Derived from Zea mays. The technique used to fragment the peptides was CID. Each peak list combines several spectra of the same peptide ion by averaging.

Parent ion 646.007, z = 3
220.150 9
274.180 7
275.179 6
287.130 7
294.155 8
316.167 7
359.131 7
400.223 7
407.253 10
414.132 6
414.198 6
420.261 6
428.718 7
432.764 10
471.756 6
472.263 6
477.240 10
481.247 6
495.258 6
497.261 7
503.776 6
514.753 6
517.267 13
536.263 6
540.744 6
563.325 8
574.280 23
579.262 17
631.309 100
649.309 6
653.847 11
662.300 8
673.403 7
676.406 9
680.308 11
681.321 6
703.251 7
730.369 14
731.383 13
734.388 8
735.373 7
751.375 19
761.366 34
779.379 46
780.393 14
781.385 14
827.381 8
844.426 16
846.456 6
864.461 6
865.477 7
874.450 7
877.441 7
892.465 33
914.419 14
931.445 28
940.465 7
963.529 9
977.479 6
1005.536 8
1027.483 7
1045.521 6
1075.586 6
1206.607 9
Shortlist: {"HFFFTVLISNVGGAGDVR": "high"}
Theoretical neutral mass: 1935.0003 Da; Bond coverage: 11 of 17
Fragment annotation:
220.150 9 none
274.180 7 y2+
275.179 6 none
287.130 7 none
294.155 8 none
316.167 7 y7++
359.131 7 none
400.223 7 none
407.253 10 none
414.132 6 none
414.198 6 b3-H2O+
420.261 6 none
428.718 7 none
432.764 10 none
471.756 6 none
472.263 6 none
477.240 10 none
481.247 6 none
495.258 6 int. FFTV
497.261 7 none
503.776 6 none
514.753 6 none
517.267 13 y5+
536.263 6 none
540.744 6 none
563.325 8 none
574.280 23 y6+
579.262 17 b4+
631.309 100 y7+
649.309 6 none
653.847 11 none
662.300 8 b5-H2O+
673.403 7 none
676.406 9 none
680.308 11 b5+
681.321 6 b5+ 13C
703.251 7 none
730.369 14 y8+
731.383 13 y8+ 13C
734.388 8 none
735.373 7 none
751.375 19 a6+
761.366 34 b6-H2O+
779.379 46 b6+
780.393 14 b6+ 13C
781.385 14 b6+ 13C2
827.381 8 y9-NH3+
844.426 16 y9+
846.456 6 none
864.461 6 a7+
865.477 7 none
874.450 7 b7-H2O+
877.441 7 none
892.465 33 b7+
914.419 14 y10-NH3+
931.445 28 y10+
940.465 7 none
963.529 9 none
977.479 6 none
1005.536 8 b8+
1027.483 7 y11-NH3+
1045.521 6 none
1075.586 6 none
1206.607 9 b10+